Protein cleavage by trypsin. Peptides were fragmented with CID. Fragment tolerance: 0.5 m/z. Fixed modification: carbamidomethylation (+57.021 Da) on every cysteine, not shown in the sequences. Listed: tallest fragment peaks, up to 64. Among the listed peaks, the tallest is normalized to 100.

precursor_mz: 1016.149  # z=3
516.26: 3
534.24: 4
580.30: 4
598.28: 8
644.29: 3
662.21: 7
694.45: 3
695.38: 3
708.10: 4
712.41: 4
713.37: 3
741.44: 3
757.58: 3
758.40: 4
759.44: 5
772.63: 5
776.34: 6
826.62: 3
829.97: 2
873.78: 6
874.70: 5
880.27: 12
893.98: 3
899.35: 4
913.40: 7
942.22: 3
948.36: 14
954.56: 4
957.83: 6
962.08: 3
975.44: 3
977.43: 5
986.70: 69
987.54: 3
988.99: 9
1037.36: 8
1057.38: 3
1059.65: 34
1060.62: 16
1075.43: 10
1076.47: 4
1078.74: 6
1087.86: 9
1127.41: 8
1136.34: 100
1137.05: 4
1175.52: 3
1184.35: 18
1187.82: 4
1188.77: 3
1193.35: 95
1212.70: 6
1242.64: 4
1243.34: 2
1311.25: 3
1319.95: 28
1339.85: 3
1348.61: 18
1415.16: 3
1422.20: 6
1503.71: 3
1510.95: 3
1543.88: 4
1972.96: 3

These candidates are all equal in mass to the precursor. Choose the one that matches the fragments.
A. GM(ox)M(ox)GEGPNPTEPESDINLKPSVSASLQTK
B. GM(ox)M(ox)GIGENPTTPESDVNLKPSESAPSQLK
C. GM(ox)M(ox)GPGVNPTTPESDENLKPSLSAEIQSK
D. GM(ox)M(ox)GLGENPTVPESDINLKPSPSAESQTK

Final answer: C, GM(ox)M(ox)GPGVNPTTPESDENLKPSLSAEIQSK.

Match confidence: very strong, 99%
Peaks accounted for: 1136.34 y21^2; 1193.35 y22^2; 986.70 y18^2; 1059.65 y10; 1319.95 y25^2; 1184.35 y22-H2O^2; 1348.61 y26^2; 1060.62 y10 13C; 948.36 y27^3; 880.27 y25^3; 1075.43 b11; 1087.86 y20^2; 1127.41 y21-H2O^2 or y21-NH3^2; 1037.36 y19^2; 662.21 b7; 776.34 b8; 772.63 y14^2; 1242.64 y23^2; 1187.82 y11; 1543.88 y14; 1076.47 b11 13C; 708.10 y13^2; 758.40 b8-H2O; 644.29 b7-H2O; 1057.38 b11-H2O; 1503.71 b15; 1188.77 y11 13C; 829.97 y15^2